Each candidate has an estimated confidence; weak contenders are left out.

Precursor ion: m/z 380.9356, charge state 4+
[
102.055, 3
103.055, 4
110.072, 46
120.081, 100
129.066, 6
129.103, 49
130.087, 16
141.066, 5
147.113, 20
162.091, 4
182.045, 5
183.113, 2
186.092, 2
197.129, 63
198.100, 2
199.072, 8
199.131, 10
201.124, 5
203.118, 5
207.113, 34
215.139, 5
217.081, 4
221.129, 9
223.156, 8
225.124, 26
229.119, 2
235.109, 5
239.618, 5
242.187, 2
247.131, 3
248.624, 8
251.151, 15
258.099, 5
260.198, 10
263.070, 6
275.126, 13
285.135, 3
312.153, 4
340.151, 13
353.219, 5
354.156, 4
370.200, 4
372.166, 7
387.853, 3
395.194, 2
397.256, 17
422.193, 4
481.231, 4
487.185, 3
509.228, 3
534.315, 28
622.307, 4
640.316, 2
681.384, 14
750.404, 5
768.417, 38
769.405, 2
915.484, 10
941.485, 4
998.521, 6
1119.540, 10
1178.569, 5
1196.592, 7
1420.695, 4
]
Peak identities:
| m/z | ion |
|---|---|
| 147.113 | y_1 |
| 260.198 | y_2 |
| 397.256 | y_3 |
| 199.131 | y_3(2+) |
| 534.315 | y_4 |
| 681.384 | y_5 |
| 768.417 | y_6 |
| 915.484 | y_7 |
| 129.103 | y_1-H2O |
| 130.087 | y_1-NH3 |
| 242.187 | y_2-H2O |
| 750.404 | y_6-H2O |
| 998.521 | y_8-H2O |
| 225.124 | b_2-H2O |
| 340.151 | b_3-H2O |
| 487.185 | b_4-H2O |
| 102.055 | a_1 |
| 215.139 | a_2 |
| 201.124 | internal LD-CO |
| 207.113 | internal FS-CO |
| 223.156 | internal HL-CO |
| 229.119 | internal LD |
| 235.109 | internal FS |
| 247.131 | internal HH-CO |
| 251.151 | internal HL |
| 263.070 | internal DM(ox) |
| 275.126 | internal HH |
| 285.135 | internal FH |
| 354.156 | internal SFH-H2O |
| 372.166 | internal SFH |
| 422.193 | internal FHH |
| 509.228 | internal SFHH |
| 110.072 | imm H |
| 120.081 | imm F |
Hits:
#1 ELDM(ox)TFSFHHLK | 99%
PTMs: oxidation on M4; Elemental formula: C69H101N17O20S; Theoretical neutral mass: 1519.7130 Da; Precursor mass error: +0.2 ppm; Share of listed intensity explained: 73%; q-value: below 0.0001; Observed mass: 1519.713 Da

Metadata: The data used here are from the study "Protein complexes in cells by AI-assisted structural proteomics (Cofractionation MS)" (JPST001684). Source species: Bacillus subtilis subsp. subtilis str. 168. Sample details: strain: 168. The protease here was trypsin. Analysis was carried out on Q Exactive.